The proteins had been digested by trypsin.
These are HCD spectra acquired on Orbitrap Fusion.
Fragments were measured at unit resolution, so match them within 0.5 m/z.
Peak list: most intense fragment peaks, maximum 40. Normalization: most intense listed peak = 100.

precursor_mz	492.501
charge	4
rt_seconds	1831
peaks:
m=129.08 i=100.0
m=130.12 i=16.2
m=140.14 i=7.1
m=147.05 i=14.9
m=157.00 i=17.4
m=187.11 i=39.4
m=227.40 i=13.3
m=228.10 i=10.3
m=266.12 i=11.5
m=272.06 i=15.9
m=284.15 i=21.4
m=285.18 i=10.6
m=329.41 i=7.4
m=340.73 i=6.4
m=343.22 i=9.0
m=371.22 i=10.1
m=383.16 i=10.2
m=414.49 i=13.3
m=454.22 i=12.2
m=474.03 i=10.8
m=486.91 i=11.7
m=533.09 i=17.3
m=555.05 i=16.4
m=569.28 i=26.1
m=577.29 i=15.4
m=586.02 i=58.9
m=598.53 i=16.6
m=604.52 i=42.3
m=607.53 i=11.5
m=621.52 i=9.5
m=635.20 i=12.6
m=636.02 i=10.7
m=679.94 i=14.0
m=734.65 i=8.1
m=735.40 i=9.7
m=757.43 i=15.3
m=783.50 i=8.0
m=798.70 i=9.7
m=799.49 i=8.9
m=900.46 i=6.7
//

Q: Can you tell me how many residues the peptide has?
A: It has 18 residues.

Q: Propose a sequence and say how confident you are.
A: GVDVKDGLRDDVEDAVHK
Estimated confidence: 0.99

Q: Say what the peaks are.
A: a2+ or y1-H2O+ = 129.08, y1+ = 147.05, b2+ = 157.00, y2-H2O+ = 266.12, b3+ = 272.06, y2+ = 284.15, y6-H2O++ = 340.73, y9+++ or a4+ = 343.22, b4+ = 371.22, y3+ = 383.16, y4+ = 454.22, y14+++ = 533.09, y5+ = 569.28, b11++ = 586.02, y16+++ = 604.52, b12++ = 635.20, b14++ = 757.43

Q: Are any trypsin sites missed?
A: After K5 and R9; 2 in total.

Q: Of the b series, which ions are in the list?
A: b2, b3, b4, b11, b12 and b14.

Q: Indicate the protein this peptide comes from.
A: OTU domain-containing protein 3 (Otud3, B1AZ99), residues 220 to 237.

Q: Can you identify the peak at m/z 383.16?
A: That's y3+ at m/z 383.16, in other words the last 3 residues (VHK), charge 1+.